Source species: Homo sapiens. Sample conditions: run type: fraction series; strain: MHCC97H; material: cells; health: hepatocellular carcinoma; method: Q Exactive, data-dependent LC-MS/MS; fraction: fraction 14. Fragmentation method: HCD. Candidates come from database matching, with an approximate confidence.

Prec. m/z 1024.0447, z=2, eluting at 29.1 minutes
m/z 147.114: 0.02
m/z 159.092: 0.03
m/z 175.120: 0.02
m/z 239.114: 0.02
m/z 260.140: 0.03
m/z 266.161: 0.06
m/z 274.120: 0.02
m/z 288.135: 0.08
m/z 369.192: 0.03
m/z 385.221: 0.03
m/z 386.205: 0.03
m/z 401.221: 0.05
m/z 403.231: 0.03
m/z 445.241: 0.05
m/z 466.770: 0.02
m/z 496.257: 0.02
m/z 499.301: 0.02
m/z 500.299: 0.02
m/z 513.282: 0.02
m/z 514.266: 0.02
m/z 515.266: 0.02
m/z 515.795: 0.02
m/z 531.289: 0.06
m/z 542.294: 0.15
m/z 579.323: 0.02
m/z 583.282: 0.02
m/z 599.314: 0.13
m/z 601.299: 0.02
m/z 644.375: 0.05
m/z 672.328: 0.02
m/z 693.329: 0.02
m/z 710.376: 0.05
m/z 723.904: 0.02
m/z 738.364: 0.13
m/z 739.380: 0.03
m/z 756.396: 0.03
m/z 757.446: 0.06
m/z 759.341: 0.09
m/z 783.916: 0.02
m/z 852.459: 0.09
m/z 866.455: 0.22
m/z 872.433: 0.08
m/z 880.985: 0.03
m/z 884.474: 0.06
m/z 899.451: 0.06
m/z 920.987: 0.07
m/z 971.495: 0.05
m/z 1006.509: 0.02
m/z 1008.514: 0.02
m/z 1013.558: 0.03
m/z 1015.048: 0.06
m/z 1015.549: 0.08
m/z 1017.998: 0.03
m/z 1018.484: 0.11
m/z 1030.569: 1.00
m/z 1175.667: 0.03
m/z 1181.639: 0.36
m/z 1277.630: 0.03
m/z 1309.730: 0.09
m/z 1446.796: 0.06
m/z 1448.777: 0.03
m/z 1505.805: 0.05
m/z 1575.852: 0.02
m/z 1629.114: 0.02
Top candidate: TWLAEHKPLVLC[Carbamidomethyl]GPPGSGK
Confidence: very high
Alternatives: none
Mods: carbamidomethylation on C12
Elemental formula: C93H147N25O25S
Precursor mass error: +1.4 ppm
Share of listed intensity explained: 48%
Measured neutral mass: 2046.075 Da
Order not fixed by the main ion series: T1-W2, P8-L9, P15-G18
Matched peaks: 147.114 -> y1; 159.092 -> imm W; 260.140 -> a2; 266.161 -> int HK; 288.135 -> b2; 401.221 -> b3; 445.241 -> y5; 542.294 -> y6; 579.323 -> b10-H2O^2; 583.282 -> b5-H2O; 599.314 -> y7; 601.299 -> b5; 723.904 -> y14^2; 738.364 -> b6; 759.341 -> y8; 866.455 -> b7; 872.433 -> y9; 971.495 -> y10; 1015.048 -> precursor-H2O^2; 1015.549 -> precursor-NH3^2; 1175.667 -> b10; 1181.639 -> y12; 1309.730 -> y13; 1446.796 -> y14; 1448.777 -> b12; 1505.805 -> b13; 1575.852 -> y15